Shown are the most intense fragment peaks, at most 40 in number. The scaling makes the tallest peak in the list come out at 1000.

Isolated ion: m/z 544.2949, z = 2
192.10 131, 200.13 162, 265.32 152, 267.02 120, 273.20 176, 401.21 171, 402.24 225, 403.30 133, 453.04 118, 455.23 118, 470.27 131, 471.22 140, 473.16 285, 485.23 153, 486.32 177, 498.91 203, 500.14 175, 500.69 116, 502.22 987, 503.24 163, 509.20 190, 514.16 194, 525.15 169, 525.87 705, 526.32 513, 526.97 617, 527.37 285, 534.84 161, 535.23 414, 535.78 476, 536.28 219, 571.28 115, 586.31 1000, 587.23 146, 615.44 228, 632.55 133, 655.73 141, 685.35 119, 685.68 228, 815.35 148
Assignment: [+42.0106]-MLDALVLDR, 99%
Formula: C47H82N12O15S
Matched intensity: 38%
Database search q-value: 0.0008
Measured neutral mass: 1086.575 Da
Order taken from the database: M1-D3, L7-R9
Labelled peaks: 273.20 y2-NH3; 402.24 b3; 455.23 b4-H2O; 473.16 b4; 502.22 y4; 503.24 y4 13C; 535.78 parent-H2O²⁺; 586.31 b5; 587.23 b5 13C; 615.44 y5; 685.35 b6

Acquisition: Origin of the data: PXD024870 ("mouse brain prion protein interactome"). The analysed material came from Mus musculus. Protein digestion was performed with trypsin. Fragmentation was carried out by CID, with Orbitrap Fusion ETD as the instrument. MS2 resolution: low (0.5 m/z tolerance).